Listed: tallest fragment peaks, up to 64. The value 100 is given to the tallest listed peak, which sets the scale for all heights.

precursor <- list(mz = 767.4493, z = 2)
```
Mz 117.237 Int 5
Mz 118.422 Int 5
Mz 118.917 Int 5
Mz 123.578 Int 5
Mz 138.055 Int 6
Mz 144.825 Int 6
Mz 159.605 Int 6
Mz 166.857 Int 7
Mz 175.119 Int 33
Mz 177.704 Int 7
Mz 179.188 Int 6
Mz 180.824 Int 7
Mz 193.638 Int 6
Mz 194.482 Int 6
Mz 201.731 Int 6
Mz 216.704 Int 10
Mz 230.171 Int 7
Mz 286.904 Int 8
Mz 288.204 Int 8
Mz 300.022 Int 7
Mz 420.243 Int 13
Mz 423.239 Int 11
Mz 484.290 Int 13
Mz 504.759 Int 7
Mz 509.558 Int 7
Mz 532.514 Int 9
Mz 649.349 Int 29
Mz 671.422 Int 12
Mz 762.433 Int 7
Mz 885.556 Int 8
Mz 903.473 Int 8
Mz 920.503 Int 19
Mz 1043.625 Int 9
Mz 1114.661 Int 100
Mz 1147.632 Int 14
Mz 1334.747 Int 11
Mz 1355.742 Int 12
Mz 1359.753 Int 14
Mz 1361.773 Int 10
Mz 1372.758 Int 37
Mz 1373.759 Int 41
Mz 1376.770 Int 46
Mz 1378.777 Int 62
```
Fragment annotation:
- 175.119: y1 +R
- 288.204: y2 +L
- 671.422: y6
- 885.556: y8 +IT
- 1043.625: y10 +GT
- 1114.661: y11 +A
- 420.243: b1 +(+304.21)-D
- 649.349: b4 +AGT
- 762.433: b5 +I
- 920.503: b7 +TG
- 1147.632: b9 +LN
- 484.290: y4-17
Putative IDs:
1. (+304.21)-DAGTITGLNVLR, 0.99
Mods: a TMTpro tag on the N-terminus; Monoisotopic mass: 1532.8847 Da; Precursor mass error: -0.4 ppm; Bond coverage: 9 of 11; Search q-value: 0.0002; Order not shown by the fragments: G3-T4, L8-N9

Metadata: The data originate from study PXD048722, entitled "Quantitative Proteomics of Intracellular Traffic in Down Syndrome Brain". The sample derives from Mus musculus. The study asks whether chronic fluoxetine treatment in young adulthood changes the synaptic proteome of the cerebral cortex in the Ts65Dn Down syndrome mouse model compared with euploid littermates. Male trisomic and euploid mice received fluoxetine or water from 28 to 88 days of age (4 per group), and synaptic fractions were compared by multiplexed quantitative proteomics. Cortex synaptic (Triton-insoluble) fraction; urea/thiourea extraction, barocycler trypsin digestion, TMTpro 16plex labelling, high-pH reversed-phase fractionation with concatenation; nanoLC C18 on Orbitrap Eclipse with FAIMS (CV -45/-60/-75), HCD MS2. Sample details: strain: Ts65Dn x B6C3F1 offspring; material: cerebral cortex synaptic fraction; extract: Triton-insoluble synaptic fraction. Proteolytic enzyme: trypsin.